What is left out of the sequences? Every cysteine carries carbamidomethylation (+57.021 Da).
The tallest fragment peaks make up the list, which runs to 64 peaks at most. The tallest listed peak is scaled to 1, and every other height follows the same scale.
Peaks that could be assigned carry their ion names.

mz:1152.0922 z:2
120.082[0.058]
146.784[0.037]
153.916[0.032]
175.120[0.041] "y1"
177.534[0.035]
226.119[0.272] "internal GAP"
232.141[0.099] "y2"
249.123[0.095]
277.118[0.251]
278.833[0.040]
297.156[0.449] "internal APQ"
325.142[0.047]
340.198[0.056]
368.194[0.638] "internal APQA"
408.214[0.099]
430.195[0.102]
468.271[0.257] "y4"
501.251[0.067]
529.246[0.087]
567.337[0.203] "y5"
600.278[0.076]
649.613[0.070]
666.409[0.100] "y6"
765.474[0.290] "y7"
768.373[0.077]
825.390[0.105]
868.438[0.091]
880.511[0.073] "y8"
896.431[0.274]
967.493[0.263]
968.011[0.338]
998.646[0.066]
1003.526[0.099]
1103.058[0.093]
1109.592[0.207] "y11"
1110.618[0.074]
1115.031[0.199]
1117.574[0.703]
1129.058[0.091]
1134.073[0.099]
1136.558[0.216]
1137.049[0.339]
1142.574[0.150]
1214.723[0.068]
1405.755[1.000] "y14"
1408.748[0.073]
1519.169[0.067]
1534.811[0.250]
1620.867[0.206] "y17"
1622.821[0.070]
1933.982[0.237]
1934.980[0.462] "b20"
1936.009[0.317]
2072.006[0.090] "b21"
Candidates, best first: {"(+42.01)-QAAPCLSGAPQASAADVVVVHGR": "strong, 90%"}
Chemical formula: C97H159N31O32S | Error: +9.1 ppm | Intensity explained: 44% | Cleavages seen: 11 of 22

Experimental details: The sample is from Homo sapiens. Fragmentation mode: HCD.